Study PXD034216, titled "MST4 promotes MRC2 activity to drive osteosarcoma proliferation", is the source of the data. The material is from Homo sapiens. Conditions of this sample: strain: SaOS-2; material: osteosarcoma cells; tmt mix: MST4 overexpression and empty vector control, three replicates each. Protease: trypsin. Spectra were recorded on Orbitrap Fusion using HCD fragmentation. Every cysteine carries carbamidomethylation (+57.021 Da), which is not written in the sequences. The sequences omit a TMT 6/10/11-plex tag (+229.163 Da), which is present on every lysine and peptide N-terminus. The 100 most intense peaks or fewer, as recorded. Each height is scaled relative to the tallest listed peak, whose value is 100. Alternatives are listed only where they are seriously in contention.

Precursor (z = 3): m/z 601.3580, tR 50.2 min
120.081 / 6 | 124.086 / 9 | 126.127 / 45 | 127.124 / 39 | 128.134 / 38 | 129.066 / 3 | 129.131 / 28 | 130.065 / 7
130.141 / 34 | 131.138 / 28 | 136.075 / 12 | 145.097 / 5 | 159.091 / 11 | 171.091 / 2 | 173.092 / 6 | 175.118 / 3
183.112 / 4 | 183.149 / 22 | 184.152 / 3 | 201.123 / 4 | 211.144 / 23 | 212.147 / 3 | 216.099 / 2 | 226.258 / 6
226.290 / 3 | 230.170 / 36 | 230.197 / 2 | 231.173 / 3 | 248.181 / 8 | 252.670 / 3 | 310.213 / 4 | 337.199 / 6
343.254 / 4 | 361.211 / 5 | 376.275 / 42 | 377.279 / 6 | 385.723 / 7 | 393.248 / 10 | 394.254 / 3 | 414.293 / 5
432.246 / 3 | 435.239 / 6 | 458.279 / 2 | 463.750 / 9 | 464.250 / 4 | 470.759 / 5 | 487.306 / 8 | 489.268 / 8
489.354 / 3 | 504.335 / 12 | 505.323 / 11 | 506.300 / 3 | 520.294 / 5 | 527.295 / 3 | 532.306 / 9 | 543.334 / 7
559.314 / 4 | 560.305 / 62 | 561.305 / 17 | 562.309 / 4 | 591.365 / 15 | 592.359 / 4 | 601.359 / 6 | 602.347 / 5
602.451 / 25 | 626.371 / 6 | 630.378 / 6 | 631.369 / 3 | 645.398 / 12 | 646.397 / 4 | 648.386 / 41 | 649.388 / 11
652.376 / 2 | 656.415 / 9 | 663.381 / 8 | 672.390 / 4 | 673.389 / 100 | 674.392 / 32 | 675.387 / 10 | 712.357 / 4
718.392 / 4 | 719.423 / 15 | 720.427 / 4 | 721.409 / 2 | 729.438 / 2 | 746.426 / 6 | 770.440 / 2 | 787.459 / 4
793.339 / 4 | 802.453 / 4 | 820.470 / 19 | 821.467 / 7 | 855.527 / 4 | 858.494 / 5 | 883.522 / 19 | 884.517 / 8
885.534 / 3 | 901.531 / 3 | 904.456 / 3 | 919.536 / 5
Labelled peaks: 376.275 (y1 +K); 504.335 (y2 +Q); 252.670 (y2²⁺); 591.365 (y3 +S); 648.386 (y4 +G); 719.423 (y5 +A); 820.470 (y6 +T); 919.536 (y7 +V); 361.211 (b1 +M); 432.246 (b2 +A); 489.268 (b3 +G); 560.305 (b4 +A); 673.389 (b5 +I); 770.440 (b6 +P); 883.522 (b7 +L); 487.306 (y2-NH3); 630.378 (y4-H2O); 802.453 (y6-H2O); 901.531 (y7-H2O); 532.306 (a4); 645.398 (a5); 855.527 (a7); 601.359 (prec³⁺); 129.066 (internal AG); 145.097 (internal TA-CO); 173.092 (internal TA); 183.112 (internal VT-H2O); 183.149 (internal IP-CO); 201.123 (internal VT); 211.144 (internal IP); 216.099 (internal SQ); 310.213 (internal PLV); 230.170 (whole tag); 126.127 (reporter); 127.124 (reporter); 128.134 (reporter); 129.131 (reporter); 130.141 (reporter); 131.138 (reporter); 184.152 (internal IP-CO M+1); 212.147 (internal IP M+1); 231.173 (whole tag M+1); 377.279 (y1 M+1); 561.305 (b4 M+1); 562.309 (b4 M+2); 646.397 (a5 M+1); 649.388 (y4 M+1); 674.392 (b5 M+1); 720.427 (y5 M+1); 821.467 (y6 M+1)
Suggested sequence: MAGAIPLVTAGSQK
How sure: 99%
Chemical formula: C74[13C]8H142N18[15N]2O22S
Calculated mass: 1801.0537 Da
Share of listed intensity explained: 74%
Backbone bonds with an ion: 13 of 13
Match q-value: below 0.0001
Protein match: Quinone oxidoreductase PIG3 (TP53I3, Q53FA7)
Residues: 163-176
Observed mass: 1801.052 Da
Residues whose order the peaks leave open: none